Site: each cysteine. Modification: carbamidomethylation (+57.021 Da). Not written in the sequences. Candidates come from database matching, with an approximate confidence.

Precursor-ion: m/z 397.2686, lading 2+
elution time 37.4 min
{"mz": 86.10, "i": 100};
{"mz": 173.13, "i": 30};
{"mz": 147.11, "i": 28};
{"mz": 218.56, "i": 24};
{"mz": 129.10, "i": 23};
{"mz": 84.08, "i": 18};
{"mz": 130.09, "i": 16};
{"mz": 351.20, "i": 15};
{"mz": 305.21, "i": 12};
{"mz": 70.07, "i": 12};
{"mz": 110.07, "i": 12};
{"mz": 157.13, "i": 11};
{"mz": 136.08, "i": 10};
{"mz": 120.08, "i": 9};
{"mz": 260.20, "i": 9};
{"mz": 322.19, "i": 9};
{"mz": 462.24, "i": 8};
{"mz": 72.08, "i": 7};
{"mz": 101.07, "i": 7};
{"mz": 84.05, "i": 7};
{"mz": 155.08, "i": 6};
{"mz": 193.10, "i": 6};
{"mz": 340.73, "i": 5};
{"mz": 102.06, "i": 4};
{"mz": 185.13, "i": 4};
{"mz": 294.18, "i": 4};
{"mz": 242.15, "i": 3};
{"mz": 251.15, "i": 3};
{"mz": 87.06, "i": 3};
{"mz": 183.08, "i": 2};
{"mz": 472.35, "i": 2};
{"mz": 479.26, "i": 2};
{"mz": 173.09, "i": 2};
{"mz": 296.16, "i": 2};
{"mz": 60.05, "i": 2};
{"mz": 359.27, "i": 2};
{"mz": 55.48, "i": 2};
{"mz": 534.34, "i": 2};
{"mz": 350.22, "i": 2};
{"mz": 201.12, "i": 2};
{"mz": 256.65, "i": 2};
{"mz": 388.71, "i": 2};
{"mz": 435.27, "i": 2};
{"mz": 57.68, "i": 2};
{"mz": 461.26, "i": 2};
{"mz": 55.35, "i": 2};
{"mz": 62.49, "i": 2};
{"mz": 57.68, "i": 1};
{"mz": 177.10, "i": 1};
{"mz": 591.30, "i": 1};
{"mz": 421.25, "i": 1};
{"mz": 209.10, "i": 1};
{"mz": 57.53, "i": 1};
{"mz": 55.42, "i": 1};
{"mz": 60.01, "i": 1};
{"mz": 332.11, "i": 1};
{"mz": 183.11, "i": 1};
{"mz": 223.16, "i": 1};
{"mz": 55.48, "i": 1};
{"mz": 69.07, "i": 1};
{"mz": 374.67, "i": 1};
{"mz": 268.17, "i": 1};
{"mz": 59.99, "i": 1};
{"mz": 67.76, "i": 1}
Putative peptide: IAHLVLK
Assignment confidence: high
Competing matches: n/a
Modifications: none
Elemental formula: C38H68N10O8
Calculated mass: 792.5222 Da
Precursor error: +0.6 ppm
Cleavages seen: 6 of 6
Protein match: 26S proteasome non-ATPase regulatory subunit 4 (Rpn10, P55035)
Order not fixed by the main ion series: none
Peaks accounted for: 72.08 immonium V, 84.08 immonium K-17, 86.10 immonium L/I, 110.07 immonium H, 129.10 y_1-18, 130.09 y_1-17, 147.11 y_1, 157.13 a_2, 185.13 b_2, 209.10 internal-AH, 223.16 internal-HL-28, 251.15 internal-HL, 260.20 y_2, 305.21 y_5^2+, 322.19 b_3, 340.73 y_6^2+, 350.22 internal-HLV, 359.27 y_3, 435.27 b_4, 472.35 y_4, 534.34 b_5

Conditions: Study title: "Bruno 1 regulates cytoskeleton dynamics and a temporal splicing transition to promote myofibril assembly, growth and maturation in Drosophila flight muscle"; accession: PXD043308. The sample is from Drosophila melanogaster. Experimental condition: material: flight muscle. Enzymatic digestion was performed using trypsin. Instrument used: Q Exactive HF. Fragmentation used: HCD.